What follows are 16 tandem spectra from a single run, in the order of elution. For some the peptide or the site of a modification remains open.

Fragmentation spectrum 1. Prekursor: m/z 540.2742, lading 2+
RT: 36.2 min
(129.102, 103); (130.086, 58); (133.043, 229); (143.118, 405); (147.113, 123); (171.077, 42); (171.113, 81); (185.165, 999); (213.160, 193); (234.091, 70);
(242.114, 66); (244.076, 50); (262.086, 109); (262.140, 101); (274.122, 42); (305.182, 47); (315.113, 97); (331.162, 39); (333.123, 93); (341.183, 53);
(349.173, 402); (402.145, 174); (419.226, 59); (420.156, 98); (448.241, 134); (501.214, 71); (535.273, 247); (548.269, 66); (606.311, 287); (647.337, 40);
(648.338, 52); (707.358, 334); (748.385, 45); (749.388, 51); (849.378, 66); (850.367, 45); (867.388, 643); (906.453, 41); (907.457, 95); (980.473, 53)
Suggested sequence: VIC[Carbamidomethyl]TASVSDK (99%)
Formula: C44H78N12O17S
Mass error: +0.9 ppm
Explained intensity: 77%
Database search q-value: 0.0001
From protein: Multifunctional fusion protein (rph, D5RCS6)
Residues: 38-47
Species: Fusobacterium nucleatum
Measured neutral mass: 1078.534 Da
Ions assigned:
y1-H2O+ 129.10
y1-NH3+ 130.09
imm(C(cam)) 133.04
y1+ 147.11
a2+ 185.17
b2+ 213.16
internal C[Carbamidomethyl]T-CO 234.09
internal C[Carbamidomethyl]T-H2O 244.08
internal C[Carbamidomethyl]T 262.09
y2+ 262.14
internal IC[Carbamidomethyl] 274.12
internal C[Carbamidomethyl]TA-H2O 315.11
y3-H2O+ 331.16
internal C[Carbamidomethyl]TA 333.12
y3+ 349.17
internal C[Carbamidomethyl]TAS 420.16
y4+ 448.24
y5+ 535.27
y6+ 606.31
y7+ 707.36
y8-H2O+ 849.38
y8-NH3+ 850.37
y8+ 867.39
y9+ 980.47
Likely co-fragmented peptide: GIGTTVENTGK, 2+, precursor 538.78. Ions: b2+ 171.11, y3+ 305.18, y4+ 419.23, y5+ 548.27, y6+ 647.34, y7+ 748.39, y9+ 906.45

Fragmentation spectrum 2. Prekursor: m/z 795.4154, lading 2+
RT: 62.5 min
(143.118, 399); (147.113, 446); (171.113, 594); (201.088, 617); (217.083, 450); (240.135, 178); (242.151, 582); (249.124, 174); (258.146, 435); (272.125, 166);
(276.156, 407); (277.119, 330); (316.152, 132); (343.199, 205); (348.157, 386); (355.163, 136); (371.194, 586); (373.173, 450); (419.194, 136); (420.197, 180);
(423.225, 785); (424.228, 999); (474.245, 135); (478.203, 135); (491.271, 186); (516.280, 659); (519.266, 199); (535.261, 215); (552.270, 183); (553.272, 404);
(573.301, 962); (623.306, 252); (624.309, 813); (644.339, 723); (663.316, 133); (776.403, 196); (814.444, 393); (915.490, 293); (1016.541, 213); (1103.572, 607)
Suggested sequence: TDVGISTTGIAGPGGGTK selected as M+1 (90%)
Formula: C66H113N19O26
Explained intensity: 44%
Measured neutral mass: 1588.816 Da (M+1 peak)
Ions assigned:
y1+ 147.11
b2+ 217.08
internal GIS-H2O 240.14
internal GIA 242.15
internal GIS 258.15
internal DVG 272.13
b3+ 316.15
internal TGIA 343.20
b4-H2O+ 355.16
b4+ 373.17
y6+ 516.28
y7+ 573.30
y8+ 644.34
y10+ 814.44
y11+ 915.49
y13+ 1103.57

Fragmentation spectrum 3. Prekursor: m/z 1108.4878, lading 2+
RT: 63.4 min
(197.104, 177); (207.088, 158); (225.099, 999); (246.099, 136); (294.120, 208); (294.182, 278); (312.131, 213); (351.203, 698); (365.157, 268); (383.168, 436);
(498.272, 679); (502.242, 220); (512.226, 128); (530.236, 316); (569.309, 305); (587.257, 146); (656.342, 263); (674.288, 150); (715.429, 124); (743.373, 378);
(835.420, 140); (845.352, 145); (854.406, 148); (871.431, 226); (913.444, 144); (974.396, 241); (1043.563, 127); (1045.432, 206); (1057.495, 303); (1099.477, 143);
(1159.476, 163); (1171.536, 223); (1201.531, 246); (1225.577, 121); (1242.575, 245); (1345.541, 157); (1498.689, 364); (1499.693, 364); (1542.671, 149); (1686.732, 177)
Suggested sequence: HSSAFGSGNEANGEQSSAFGFK (99%)
Formula: C94H134N28O35
Mass error: +2.0 ppm
Explained intensity: 83%
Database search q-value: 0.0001
From protein: Hep/Hag repeat protein (HMPREF0397_0351, D5RAW6)
Residues: 105-126
Species: Fusobacterium nucleatum
Measured neutral mass: 2214.961 Da
Ions assigned:
a2+ 197.10
b2-H2O+ 207.09
b2+ 225.10
b3-H2O+ 294.12
y2+ 294.18
b3+ 312.13
y3+ 351.20
b4-H2O+ 365.16
b4+ 383.17
y4+ 498.27
a5+ 502.24
b5-H2O+ 512.23
b5+ 530.24
y5+ 569.31
b6+ 587.26
y6+ 656.34
b7+ 674.29
y7+ 743.37
b9+ 845.35
y8-NH3+ 854.41
y8+ 871.43
b10+ 974.40
b11+ 1045.43
y10+ 1057.50
prec-H2O++ 1099.48
b12+ 1159.48
y11+ 1171.54
y12+ 1242.58
b14+ 1345.54
y15+ 1542.67
y17+ 1686.73

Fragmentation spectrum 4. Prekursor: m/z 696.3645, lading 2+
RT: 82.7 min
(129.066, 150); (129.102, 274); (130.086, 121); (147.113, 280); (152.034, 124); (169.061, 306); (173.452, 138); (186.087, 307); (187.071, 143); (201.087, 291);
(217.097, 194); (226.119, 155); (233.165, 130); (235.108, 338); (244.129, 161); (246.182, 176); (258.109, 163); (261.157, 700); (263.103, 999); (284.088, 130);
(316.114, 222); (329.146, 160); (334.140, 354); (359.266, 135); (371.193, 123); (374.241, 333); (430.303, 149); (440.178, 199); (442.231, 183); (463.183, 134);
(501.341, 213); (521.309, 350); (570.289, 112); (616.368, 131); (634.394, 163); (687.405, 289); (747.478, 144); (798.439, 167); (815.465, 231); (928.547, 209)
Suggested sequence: GQDNTELLFINK (99%)
Formula: C61H98N16O21
Mass error: +3.7 ppm
Explained intensity: 35%
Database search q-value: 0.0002
From protein: Outer membrane autotransporter barrel domain protein (HMPREF0397_1639, D5REK4)
Residues: 437-448
Species: Fusobacterium nucleatum
Measured neutral mass: 1390.714 Da
Ions assigned:
y1-H2O+ 129.10
y1-NH3+ 130.09
y1+ 147.11
b2-NH3+ 169.06
b2+ 186.09
y2-NH3+ 244.13
y2+ 261.16
b3-NH3+ 284.09
y3+ 374.24
y4+ 521.31
y5+ 634.39
y6+ 747.48
Likely co-fragmented peptide: FDAELQADAALVK, 2+, precursor 695.87. Ions: y2+ 246.18, b2+ 263.10, b3+ 334.14, y3+ 359.27, y4+ 430.30, b4+ 463.18, y5+ 501.34, y6+ 616.37, y7+ 687.41, y8+ 815.47, y9+ 928.55

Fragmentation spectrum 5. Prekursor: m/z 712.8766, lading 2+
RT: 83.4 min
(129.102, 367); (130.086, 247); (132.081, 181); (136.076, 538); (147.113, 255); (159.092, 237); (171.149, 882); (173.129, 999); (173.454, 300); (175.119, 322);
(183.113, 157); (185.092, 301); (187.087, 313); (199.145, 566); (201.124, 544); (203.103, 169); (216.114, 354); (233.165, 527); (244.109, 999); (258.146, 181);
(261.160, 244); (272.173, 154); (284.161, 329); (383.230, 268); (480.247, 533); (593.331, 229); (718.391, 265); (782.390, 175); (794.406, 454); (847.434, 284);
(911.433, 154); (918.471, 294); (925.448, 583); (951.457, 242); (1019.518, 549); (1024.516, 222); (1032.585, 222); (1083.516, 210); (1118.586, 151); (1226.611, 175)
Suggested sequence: VVTTVMSNIGFEK (99%)
Formula: C63H105N15O20S
Mass error: +0.4 ppm
Explained intensity: 35%
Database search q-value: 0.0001
From protein: Phosphoglucosamine mutase (glmM, Q8R6A7)
Residues: 284-296
Species: Fusobacterium nucleatum
Measured neutral mass: 1423.739 Da
Ions assigned:
y1-H2O+ 129.10
y1-NH3+ 130.09
y1+ 147.11
a2+ 171.15
b2+ 199.15
y2-H2O+ 258.15
b4-H2O+ 383.23
y4+ 480.25
y5+ 593.33
y7+ 794.41
y8+ 925.45
y9+ 1024.52
y11+ 1226.61

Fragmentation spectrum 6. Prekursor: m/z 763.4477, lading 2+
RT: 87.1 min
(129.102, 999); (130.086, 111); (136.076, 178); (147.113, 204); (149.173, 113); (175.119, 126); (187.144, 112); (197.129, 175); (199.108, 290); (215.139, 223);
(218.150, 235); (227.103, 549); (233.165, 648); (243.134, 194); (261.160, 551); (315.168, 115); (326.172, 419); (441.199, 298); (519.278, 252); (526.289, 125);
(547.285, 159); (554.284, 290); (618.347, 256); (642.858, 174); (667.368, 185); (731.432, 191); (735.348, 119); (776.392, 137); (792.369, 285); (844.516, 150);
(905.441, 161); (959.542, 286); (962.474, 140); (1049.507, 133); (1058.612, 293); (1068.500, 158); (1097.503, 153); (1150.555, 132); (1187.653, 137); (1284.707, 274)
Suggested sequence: KLPEVDLIVTAEAK (99%)
Formula: C69H120N16O22
Mass error: +3.0 ppm
Explained intensity: 49%
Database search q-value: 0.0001
From protein: Phosphoribosyl transferase domain protein (HMPREF0397_0144, D5RAA9)
Residues: 48-61
Species: Fusobacterium nucleatum
Measured neutral mass: 1524.881 Da
Ions assigned:
y1-H2O+ 129.10
y1-NH3+ 130.09
y1+ 147.11
y2+ 218.15
internal PEV 326.17
internal PEVD 441.20
y5+ 519.28
internal PEVDL 554.28
y6+ 618.35
y12++ 642.86
internal PEVDLI 667.37
y7+ 731.43
y8+ 844.52
y9+ 959.54
y10+ 1058.61
y11+ 1187.65
y12+ 1284.71

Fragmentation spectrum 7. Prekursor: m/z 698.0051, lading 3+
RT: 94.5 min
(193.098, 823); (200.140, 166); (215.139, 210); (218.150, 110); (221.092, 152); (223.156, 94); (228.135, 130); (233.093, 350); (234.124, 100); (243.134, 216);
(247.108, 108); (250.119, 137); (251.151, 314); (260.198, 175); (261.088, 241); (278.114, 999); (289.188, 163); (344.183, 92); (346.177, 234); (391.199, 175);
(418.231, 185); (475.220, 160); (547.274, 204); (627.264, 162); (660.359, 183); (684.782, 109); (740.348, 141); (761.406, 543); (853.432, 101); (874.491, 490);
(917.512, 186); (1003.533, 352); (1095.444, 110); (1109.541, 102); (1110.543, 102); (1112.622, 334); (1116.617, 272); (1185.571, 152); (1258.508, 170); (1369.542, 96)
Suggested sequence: GYQYAMEHPEEAAEILIK (60%)
Measured neutral mass: 2090.993 Da
Ions assigned:
a2+ 193.10
b2+ 221.09
y2+ 260.20
y10+ 1112.62

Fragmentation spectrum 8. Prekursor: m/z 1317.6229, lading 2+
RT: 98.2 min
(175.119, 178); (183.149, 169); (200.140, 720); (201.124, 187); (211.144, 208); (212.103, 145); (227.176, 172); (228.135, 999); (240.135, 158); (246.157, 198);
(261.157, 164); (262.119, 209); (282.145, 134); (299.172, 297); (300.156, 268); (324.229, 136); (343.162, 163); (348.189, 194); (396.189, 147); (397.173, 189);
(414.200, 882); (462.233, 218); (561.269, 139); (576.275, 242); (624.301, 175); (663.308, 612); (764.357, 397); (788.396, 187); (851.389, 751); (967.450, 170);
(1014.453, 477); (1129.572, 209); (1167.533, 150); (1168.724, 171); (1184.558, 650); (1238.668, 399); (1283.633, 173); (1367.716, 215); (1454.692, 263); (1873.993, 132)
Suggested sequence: NLADINFATGYGNVGLYSTSNNSNK (99%)
Formula: C113H172N32O41
Mass error: -1.7 ppm
Explained intensity: 74%
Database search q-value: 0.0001
From protein: Autotransporter beta-domain protein (HMPREF0397_0697, D5RBW2)
Residues: 1457-1481
Species: Fusobacterium nucleatum
Measured neutral mass: 2633.231 Da
Ions assigned:
a2+ 200.14
b2+ 228.14
y2+ 261.16
internal NF 262.12
b3-NH3+ 282.15
b3+ 299.17
internal LAD 300.16
internal DIN 343.16
y3+ 348.19
b4-H2O+ 396.19
b4-NH3+ 397.17
b4+ 414.20
y4+ 462.23
y5+ 576.28
b6-NH3+ 624.30
y6+ 663.31
y7+ 764.36
b7+ 788.40
y8+ 851.39
y9+ 1014.45
y11-NH3+ 1167.53
y11+ 1184.56
y12+ 1283.63
y14+ 1454.69

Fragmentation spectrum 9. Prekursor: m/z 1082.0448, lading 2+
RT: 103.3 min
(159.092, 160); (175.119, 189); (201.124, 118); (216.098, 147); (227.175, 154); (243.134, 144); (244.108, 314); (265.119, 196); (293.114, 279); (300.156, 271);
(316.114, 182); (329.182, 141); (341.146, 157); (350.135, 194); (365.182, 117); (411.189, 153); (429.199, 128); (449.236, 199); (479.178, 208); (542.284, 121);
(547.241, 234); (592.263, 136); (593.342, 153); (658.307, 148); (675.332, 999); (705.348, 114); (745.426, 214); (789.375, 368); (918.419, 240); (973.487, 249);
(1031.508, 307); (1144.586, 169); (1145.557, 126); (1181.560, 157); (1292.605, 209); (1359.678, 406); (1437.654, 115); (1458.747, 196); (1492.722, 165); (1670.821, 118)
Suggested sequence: YEGELLVSQIIENPENTSK (99%)
Formula: C94H151N23O35
Mass error: +0.3 ppm
Explained intensity: 65%
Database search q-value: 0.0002
From protein: dTDP-4-dehydrorhamnose reductase (rfbD, D5RFH7)
Residues: 140-158
Species: Fusobacterium nucleatum
Measured neutral mass: 2162.075 Da
Ions assigned:
internal SQ 216.10
internal LL 227.18
internal EL 243.13
a2+ 265.12
b2+ 293.11
internal GEL 300.16
internal EGE 316.11
internal SQI 329.18
internal ENP 341.15
b3+ 350.14
internal EGEL 429.20
y4+ 449.24
b4+ 479.18
b5+ 592.26
y6-NH3+ 658.31
y6+ 675.33
b6+ 705.35
y7+ 789.38
y8+ 918.42
y9+ 1031.51
y10+ 1144.59
y12+ 1359.68
y13+ 1458.75

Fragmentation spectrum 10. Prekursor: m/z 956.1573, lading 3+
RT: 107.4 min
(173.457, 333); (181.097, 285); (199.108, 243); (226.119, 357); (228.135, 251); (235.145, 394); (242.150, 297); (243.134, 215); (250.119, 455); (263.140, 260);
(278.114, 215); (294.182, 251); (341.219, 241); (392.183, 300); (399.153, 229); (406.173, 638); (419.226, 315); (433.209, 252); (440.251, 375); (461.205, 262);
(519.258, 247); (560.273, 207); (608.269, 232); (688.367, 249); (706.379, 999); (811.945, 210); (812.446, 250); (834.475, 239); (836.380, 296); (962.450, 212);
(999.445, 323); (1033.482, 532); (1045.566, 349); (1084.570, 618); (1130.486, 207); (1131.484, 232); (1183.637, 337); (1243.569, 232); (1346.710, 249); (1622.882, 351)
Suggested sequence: DSNKYEVYMLPTLQVSYKPTDFVK selected as M+1 (90%)
Formula: C132H201N29O40S
Explained intensity: 48%
Measured neutral mass: 2865.450 Da (M+1 peak)
Ions assigned:
internal LQV 341.22
internal YEV 392.18
internal PTLQ 440.25
internal PTDF 461.21
internal PTDFV 560.27
b5+ 608.27
y6-H2O+ 688.37
y6+ 706.38
y14++ 811.95
y14++ isotope 812.45
y7+ 834.48
b7+ 836.38
b8+ 999.45
y9+ 1084.57
b9+ 1130.49
b9+ isotope 1131.48
y10+ 1183.64
b10+ 1243.57
y14+ 1622.88

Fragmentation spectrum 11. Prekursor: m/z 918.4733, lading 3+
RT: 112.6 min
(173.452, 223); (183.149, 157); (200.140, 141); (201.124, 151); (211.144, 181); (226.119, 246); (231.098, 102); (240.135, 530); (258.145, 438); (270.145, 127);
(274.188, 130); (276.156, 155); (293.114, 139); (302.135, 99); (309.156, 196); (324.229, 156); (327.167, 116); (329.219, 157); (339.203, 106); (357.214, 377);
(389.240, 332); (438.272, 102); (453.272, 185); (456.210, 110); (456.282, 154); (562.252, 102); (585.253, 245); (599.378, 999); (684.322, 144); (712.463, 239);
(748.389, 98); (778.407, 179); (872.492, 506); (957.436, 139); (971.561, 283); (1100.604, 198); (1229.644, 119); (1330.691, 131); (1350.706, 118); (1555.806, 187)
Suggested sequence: GSIVVYESTVYPGATEEVC[Carbamidomethyl]LPILEK (99%)
Formula: C124H197N27O41S
Mass error: +3.6 ppm
Explained intensity: 84%
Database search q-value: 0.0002
From protein: Nucleotide sugar dehydrogenase (wbtE, D5RFH2)
Residues: 112-136
Species: Fusobacterium nucleatum
Measured neutral mass: 2752.398 Da
Ions assigned:
internal LP-CO 183.15
internal SI 201.12
internal LP 211.14
internal PGA 226.12
internal TE 231.10
b3-H2O+ 240.14
b3+ 258.15
y2+ 276.16
internal YE 293.11
internal ATE 302.14
internal LPI 324.23
internal PGAT 327.17
a4+ 329.22
b4-H2O+ 339.20
b4+ 357.21
y3+ 389.24
b5-H2O+ 438.27
internal PILE 453.27
internal PGATE 456.21
b5+ 456.28
internal PGATEE 585.25
y5+ 599.38
y6+ 712.46
b7+ 748.39
y14++ 778.41
y7+ 872.49
y8+ 971.56
y9+ 1100.60
y10+ 1229.64
y11+ 1330.69
y14+ 1555.81

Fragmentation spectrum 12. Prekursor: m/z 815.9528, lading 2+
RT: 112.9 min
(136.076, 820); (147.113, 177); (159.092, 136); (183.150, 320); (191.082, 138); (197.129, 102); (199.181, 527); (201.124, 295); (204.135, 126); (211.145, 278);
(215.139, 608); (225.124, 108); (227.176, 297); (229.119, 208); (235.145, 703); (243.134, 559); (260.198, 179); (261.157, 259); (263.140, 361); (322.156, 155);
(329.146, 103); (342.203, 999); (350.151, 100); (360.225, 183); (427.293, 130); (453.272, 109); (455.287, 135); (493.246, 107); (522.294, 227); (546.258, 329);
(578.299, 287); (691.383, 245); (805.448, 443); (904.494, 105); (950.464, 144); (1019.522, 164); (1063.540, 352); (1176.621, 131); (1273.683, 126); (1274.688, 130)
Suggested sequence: IIDLIEEPSVFDIK (99%)
Formula: C76H123N15O24
Mass error: +2.8 ppm
Explained intensity: 36%
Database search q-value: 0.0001
From protein: Uncharacterized protein (HMPREF0397_0275, D5RAP0)
Residues: 4-17
Species: Fusobacterium nucleatum
Measured neutral mass: 1629.891 Da
Ions assigned:
y1+ 147.11
a2+ 199.18
b2+ 227.18
y2+ 260.20
b3+ 342.20
a4+ 427.29
b4+ 455.29
y4+ 522.29
internal PSVFD 546.26
y7+ 805.45
y9+ 1063.54
y10+ 1176.62
Likely co-fragmented peptide: YVYWDNVISMVGGK, 2+, precursor 815.90. Ions: y2+ 204.14, y3+ 261.16, b2+ 263.14, y4+ 360.23, y6+ 578.30, y7+ 691.38, y9+ 904.49, y10+ 1019.52

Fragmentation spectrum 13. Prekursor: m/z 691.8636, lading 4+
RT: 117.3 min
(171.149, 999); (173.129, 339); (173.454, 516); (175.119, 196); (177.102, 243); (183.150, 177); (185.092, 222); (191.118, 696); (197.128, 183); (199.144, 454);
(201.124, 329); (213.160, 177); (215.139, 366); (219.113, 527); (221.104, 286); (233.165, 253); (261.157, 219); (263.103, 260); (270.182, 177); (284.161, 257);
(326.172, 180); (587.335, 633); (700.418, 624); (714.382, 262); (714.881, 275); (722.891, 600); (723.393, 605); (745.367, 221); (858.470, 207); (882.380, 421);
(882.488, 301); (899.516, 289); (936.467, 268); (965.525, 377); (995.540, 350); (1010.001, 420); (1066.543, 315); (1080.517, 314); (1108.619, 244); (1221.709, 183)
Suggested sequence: AFITTVLFDDQYELLHDRVNINK (90%)
Formula: C126H194N32O38
Mass error: +0.8 ppm
Explained intensity: 23%
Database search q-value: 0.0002
From protein: von Willebrand factor type A domain protein (HMPREF0397_0202, D5RAG7)
Residues: 71-93
Species: Fusobacterium nucleatum
Measured neutral mass: 2763.425 Da
Ions assigned:
a2+ 191.12
b2+ 219.11
y2+ 261.16
y15++ 936.47
y8+ 995.54
y16++ 1010.00
y17++ 1066.54
y9+ 1108.62
y10+ 1221.71

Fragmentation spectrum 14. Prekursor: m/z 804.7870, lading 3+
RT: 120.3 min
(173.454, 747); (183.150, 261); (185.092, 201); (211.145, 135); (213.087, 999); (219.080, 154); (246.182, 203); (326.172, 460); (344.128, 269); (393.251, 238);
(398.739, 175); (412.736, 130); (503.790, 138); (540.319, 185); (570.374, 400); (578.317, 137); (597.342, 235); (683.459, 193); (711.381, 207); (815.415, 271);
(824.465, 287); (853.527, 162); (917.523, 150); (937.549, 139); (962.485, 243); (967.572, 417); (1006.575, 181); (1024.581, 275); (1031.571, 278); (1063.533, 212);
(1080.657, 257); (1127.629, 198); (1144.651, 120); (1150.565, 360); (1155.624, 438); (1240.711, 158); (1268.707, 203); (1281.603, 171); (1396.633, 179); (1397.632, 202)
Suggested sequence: LPSREQLLSMLLNSM[Oxidation]LGPIRK (99%)
Formula: C105H186N30O30S2
Mass error: -0.0 ppm
Explained intensity: 47%
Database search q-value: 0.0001
From protein: Large ribosomal subunit protein uL10 (rplJ, Q8RHI4)
Residues: 133-153
Species: Fusobacterium nucleatum
Measured neutral mass: 2411.339 Da
Ions assigned:
a2+ 183.15
b2+ 211.15
b7++ 412.74
b9-H2O++ 503.79
y5+ 570.37
b10++ 578.32
y6+ 683.46
b6+ 711.38
b7+ 824.47
y8-CH4SO+ 853.53
y8+ 917.52
b8+ 937.55
y9-CH4SO+ 967.57
b9-H2O+ 1006.58
b9+ 1024.58
y9+ 1031.57
y10-CH4SO+ 1080.66
y10-NH3+ 1127.63
y10+ 1144.65
b10+ 1155.62
y11-NH3+ 1240.71
b11+ 1268.71
Likely co-fragmented peptide: LPDMSTFSMGFFVK, 2+, precursor 803.89. Ions: y2+ 246.18, b3+ 326.17, y3+ 393.25, y4+ 540.32, y5+ 597.34, y7+ 815.42, y8+ 962.49, y9+ 1063.53, y10+ 1150.57, y11+ 1281.60, y12+ 1396.63

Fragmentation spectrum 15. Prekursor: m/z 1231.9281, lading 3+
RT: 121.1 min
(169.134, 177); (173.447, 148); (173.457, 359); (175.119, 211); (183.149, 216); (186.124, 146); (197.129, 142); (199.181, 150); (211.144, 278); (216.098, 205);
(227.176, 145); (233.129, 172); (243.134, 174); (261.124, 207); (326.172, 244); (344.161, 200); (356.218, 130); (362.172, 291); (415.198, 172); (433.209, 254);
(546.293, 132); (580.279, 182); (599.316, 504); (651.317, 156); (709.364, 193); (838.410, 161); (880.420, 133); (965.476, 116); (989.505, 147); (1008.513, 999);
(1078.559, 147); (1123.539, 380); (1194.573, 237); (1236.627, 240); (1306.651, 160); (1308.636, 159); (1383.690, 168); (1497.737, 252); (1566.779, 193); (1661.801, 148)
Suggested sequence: IPYTAFAGKEPMPVEVSDTYNFLDGLEQRYDK (90%)
Formula: C168H249N39O53S
Mass error: -2.3 ppm
Explained intensity: 67%
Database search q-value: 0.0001
From protein: Fusobacterium outer membrane protein family (HMPREF0397_1154, D5RD69)
Residues: 1574-1605
Species: Fusobacterium nucleatum
Measured neutral mass: 3692.762 Da
Ions assigned:
internal PV-CO 169.13
a2+ 183.15
internal GK 186.12
internal PV 197.13
b2+ 211.14
internal PY-CO 233.13
internal LE 243.13
internal PY 261.12
internal PVE 326.17
internal PYT-H2O 344.16
internal PYT 362.17
internal PYTA 433.21
b5+ 546.29
internal PYTAF 580.28
internal PYTAFA 651.32
y5+ 709.36
y6+ 838.41
y8+ 1008.51
b10+ 1078.56
y9+ 1123.54
y20++ 1194.57
y10+ 1236.63
b12+ 1306.65
y11+ 1383.69
y12+ 1497.74

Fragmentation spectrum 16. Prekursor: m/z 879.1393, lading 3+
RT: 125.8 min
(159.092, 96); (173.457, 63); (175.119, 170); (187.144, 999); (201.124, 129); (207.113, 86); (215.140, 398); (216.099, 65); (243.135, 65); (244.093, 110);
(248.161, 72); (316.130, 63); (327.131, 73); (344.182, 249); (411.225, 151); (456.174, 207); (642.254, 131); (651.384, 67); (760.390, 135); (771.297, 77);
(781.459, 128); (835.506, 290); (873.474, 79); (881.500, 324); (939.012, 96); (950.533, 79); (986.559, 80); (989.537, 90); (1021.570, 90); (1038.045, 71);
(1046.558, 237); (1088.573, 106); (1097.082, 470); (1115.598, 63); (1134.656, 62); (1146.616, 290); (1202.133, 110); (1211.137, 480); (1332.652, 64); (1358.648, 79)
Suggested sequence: TIEVTNTDAEGRLTLADALTYIVR (99%)
Formula: C114H191N31O40
Mass error: +3.6 ppm
Explained intensity: 76%
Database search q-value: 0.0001
From protein: Probable cytosol aminopeptidase (pepA, Q8RHT8)
Residues: 319-342
Species: Fusobacterium nucleatum
Measured neutral mass: 2634.396 Da
Ions assigned:
y1+ 175.12
a2+ 187.14
internal VT 201.12
b2+ 215.14
internal TN 216.10
internal IE 243.14
b3+ 344.18
y5+ 651.38
y14++ 781.46
y7+ 835.51
y16++ 881.50
y17++ 939.01
y8+ 950.53
y18++ 989.54
y9+ 1021.57
y19-NH3++ 1038.05
y19++ 1046.56
y20-NH3++ 1088.57
y20++ 1097.08
y10+ 1134.66
y21++ 1146.62
y22-H2O++ 1202.13
y22++ 1211.14

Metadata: The specimen is from Fusobacterium nucleatum subsp. nucleatum ATCC 23726. The sample: strain: ATCC 23726; material: cells; genome: NZ_CP028109.1. Proteolytic enzyme: trypsin. Which instrument and fragmentation? Orbitrap Fusion and HCD.